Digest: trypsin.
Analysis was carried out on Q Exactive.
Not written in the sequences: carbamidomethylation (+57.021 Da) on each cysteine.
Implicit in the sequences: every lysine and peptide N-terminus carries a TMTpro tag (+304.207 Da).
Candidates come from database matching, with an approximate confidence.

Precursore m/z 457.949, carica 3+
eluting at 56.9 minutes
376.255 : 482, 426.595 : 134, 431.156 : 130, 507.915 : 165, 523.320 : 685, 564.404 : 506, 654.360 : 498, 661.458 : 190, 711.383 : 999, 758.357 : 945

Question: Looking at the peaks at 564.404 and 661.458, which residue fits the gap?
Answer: Gap 97.054: proline (P), residue mass 97.053.

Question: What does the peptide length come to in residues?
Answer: 7 residues.

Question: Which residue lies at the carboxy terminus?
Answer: K, lysine.

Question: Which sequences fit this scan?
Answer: AFMGPLK, 99%

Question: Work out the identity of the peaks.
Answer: b1 = 376.255, b2 = 523.320, y2 = 564.404, b3 = 654.360, y3 = 661.458, b4 = 711.383

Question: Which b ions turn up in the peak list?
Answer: b1, b2, b3 and b4.